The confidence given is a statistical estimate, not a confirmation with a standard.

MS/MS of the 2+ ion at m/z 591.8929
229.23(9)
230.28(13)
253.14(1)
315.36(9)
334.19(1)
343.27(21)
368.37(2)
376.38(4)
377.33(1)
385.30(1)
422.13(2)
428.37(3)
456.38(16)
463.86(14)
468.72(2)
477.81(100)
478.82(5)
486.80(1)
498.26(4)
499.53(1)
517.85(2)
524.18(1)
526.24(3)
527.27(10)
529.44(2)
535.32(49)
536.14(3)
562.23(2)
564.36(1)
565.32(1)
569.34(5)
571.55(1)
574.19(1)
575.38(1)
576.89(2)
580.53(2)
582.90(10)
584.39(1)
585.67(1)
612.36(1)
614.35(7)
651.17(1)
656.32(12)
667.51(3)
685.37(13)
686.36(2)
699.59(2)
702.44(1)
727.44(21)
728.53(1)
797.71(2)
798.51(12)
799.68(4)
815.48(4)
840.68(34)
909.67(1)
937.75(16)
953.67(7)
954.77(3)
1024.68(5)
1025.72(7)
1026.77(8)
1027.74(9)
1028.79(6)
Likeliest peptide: [TMT6plex]-LIASALRPL
Conf.: 0.99
Modified residues: a TMT 6/10/11-plex tag on the N-terminus; Explained intensity: 63%; Bonds covered: 7 of 8; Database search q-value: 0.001; Source protein: ornithine decarboxylase (PAPYR_3205, A0ABQ8UN30); Location: 294-302; Organism: Paratrimastix pyriformis; Measured neutral mass: 1181.771 Da; Peptide ends: one end was not made by the enzyme; Order not shown by the fragments: P8-L9
Marked peaks:
229.23  y2
498.26  y4
569.34  y5
656.32  y6
727.44  y7
840.68  y8
343.27  b1
456.38  b2
527.27  b3
614.35  b4
685.37  b5
798.51  b6
477.81  b7++
667.51  b5-H2O
937.75  b7-NH3
315.36  a1
428.37  a2
582.90  p-H2O++
686.36  b5 isotope
728.53  y7 isotope
799.68  b6 isotope

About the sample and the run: The specimen is from Paratrimastix pyriformis. Recorded for this sample: material: cells; tmt channels: differential centrifugation subcellular fractions (LOPIT). Proteolysis was carried out with trypsin. Acquisition: CID on Orbitrap Fusion. Fragment tolerance: 0.5 m/z.